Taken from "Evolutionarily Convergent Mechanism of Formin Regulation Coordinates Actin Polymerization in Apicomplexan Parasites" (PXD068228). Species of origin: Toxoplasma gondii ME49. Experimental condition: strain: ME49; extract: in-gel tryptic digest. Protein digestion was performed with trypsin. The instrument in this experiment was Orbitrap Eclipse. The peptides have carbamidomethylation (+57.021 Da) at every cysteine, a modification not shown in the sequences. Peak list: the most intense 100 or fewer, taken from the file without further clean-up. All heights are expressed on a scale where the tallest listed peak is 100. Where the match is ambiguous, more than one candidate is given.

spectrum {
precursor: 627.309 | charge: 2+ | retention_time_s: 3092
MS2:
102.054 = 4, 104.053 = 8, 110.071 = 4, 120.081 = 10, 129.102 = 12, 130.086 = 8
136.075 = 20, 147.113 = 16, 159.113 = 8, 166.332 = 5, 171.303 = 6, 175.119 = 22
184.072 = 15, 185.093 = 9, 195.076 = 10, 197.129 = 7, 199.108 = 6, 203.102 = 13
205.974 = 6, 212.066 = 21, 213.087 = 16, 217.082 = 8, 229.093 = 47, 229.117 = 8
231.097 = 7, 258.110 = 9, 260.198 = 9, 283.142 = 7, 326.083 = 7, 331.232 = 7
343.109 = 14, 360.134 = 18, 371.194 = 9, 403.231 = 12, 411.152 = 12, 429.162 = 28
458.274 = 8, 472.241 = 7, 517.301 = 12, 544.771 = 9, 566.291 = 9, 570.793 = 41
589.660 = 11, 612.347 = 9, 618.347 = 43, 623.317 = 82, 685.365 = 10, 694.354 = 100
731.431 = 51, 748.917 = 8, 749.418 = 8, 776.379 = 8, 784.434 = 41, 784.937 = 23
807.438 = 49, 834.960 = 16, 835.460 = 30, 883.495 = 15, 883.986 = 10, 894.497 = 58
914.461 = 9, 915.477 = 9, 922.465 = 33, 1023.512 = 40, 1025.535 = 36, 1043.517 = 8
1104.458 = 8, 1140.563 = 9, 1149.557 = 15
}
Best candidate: ETTDLAGYVER - probable, 90%
Modified residues: none
Formula: C53H84N14O21
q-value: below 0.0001
Protein: Hsp90 domain-containing protein (TGME49_310430, S8EUY3)
Identified fragments: 102.054 [a1]; 136.075 [Y immonium]; 175.119 [y1]; 203.102 [a2]; 213.087 [b2-H2O]; 231.097 [b2]; 403.231 [y3]; 429.162 [b4-H2O]; 566.291 [y4]; 623.317 [y5]; 694.354 [y6]; 807.438 [y7]; 922.465 [y8]; 1023.512 [y9]